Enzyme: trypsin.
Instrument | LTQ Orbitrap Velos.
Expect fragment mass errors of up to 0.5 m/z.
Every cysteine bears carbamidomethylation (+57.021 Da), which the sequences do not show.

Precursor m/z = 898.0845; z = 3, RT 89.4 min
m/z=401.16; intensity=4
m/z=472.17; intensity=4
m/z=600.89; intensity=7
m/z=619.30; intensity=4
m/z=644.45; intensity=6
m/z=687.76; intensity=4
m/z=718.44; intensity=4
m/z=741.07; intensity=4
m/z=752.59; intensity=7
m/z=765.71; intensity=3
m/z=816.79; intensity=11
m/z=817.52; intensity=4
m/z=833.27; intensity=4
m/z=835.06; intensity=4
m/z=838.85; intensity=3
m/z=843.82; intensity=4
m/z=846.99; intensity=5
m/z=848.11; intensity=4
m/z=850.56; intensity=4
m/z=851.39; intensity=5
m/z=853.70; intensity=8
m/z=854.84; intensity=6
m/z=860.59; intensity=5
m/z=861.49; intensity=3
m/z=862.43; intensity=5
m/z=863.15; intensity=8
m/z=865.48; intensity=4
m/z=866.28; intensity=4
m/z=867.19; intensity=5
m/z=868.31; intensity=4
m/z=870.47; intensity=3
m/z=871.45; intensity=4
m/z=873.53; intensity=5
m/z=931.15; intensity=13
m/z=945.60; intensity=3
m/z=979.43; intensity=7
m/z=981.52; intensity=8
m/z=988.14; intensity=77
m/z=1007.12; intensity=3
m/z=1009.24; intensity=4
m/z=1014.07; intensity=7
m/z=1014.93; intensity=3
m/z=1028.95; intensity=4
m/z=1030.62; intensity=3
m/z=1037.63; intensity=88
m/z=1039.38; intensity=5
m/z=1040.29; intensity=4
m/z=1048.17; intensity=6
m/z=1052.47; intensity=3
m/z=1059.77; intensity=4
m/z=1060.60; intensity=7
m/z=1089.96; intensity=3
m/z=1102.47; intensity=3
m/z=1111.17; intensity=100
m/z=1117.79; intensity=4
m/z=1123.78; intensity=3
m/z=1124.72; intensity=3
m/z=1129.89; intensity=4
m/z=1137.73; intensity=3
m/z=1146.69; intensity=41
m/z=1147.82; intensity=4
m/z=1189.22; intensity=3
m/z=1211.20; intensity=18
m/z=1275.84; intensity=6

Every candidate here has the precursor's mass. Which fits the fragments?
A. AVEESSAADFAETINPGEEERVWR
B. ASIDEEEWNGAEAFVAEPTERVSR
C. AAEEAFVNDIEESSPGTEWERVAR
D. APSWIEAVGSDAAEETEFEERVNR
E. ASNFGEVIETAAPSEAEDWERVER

C
b and y ions that find a matching peak: 4 for A, 2 for B, 20 for C, 2 for D and 3 for E.

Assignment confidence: very high
Interpreted peaks: 1111.17 -> y19^2, 1037.63 -> y18^2, 988.14 -> y17^2, 1146.69 -> y20^2, 1211.20 -> y21^2, 931.15 -> y16^2, 816.79 -> y14^2, 1060.60 -> b10, 873.53 -> y15^2, 472.17 -> b5, 401.16 -> b4, 718.44 -> b7, 619.30 -> b6, 945.60 -> y7